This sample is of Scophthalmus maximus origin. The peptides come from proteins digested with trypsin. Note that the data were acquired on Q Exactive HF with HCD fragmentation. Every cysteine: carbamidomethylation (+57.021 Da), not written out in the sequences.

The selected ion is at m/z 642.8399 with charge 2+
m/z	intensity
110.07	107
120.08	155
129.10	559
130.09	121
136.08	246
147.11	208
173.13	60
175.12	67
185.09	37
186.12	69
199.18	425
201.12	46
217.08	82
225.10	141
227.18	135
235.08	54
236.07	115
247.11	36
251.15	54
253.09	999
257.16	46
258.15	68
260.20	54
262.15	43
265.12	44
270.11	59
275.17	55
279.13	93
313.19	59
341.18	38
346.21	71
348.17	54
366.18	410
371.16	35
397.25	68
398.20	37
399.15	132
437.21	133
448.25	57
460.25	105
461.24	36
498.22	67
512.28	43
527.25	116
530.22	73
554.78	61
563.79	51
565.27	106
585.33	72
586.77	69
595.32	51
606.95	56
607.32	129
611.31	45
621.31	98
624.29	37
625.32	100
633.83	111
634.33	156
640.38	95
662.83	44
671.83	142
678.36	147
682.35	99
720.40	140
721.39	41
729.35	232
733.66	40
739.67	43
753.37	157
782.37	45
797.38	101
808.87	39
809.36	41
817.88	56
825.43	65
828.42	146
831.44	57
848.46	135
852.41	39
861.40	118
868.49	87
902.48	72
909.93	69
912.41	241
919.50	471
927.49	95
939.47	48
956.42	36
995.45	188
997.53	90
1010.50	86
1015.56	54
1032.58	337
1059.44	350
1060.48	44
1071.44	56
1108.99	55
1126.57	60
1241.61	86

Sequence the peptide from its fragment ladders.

Precursor m/z = 642.8399, charge = 2+, neutral mass = 1283.665 Da.

From the C-terminus, the y series, with water plus one proton (19.018) as its origin:
y1 147.11: +128.09 = K
y2 275.17: +128.06 = Q
y3 346.21: +71.04 = A
y4 460.25: +114.04 = N
y5 607.32: +147.07 = F
y6 720.40: +113.08 = L/I
y7 848.46: +128.06 = Q
y8 919.50: +71.04 = A
y9 1032.58: +113.08 = L/I
Last y ion to whole peptide (MH+): 252.09 = a gap that could be D + H

b ladder, read from the N-terminal end, beginning with a proton (1.007):
b2 253.09: +252.08 = a gap that could be D + H
b3 366.18: +113.09 = L/I
b4 437.21: +71.03 = A
b5 565.27: +128.06 = Q
b6 678.36: +113.09 = L/I
b7 825.43: +147.07 = F
b8 939.47: +114.04 = N
b9 1010.50: +71.03 = A
Between the last b ion and the whole peptide (MH+ - H2O): 256.16 = a gap that could be K + Q

So far the sequence reads {252.08}LAQLFNAQK, with masses in place of the unread parts. L is written for L/I.

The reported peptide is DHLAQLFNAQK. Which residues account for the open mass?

The gap of 252.08 is DH, calculated 252.086.
Whole peptide: calculated 1283.662 Da, measured 1283.665.

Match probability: 99%
Fragment matches: 253.09 b2; 129.10 y1-H2O; 919.50 y8; 366.18 b3; 1032.58 y9; 147.11 y1; 634.33 precursor-NH3^2+; 120.08 immonium F; 678.36 b6; 225.10 a2; 720.40 y6; 848.46 y7; 437.21 b4; 607.32 y5; 130.09 y1-NH3; 633.83 precursor-H2O^2+; 110.07 immonium H; 565.27 b5; 460.25 y4; 1010.50 b9; 902.48 y8-NH3; 585.33 y10^2+; 346.21 y3; 258.15 y2-NH3; 825.43 b7; 313.19 internal LAQ; 831.44 y7-NH3; 275.17 y2; 1015.56 y9-NH3; 235.08 b2-H2O; 348.17 b3-H2O; 251.15 internal HL; 939.47 b8; 257.16 y2-H2O; 461.24 b8-H2O^2+
Looks chimeric with: LIM(ox)DDSFSVSR/2 at m/z 643.31, with 175.12 y1; 227.18 b2; 262.15 y2; 448.25 y4; 595.32 y5; 682.35 y6; 797.38 y7; 912.41 y8; 1059.44 y9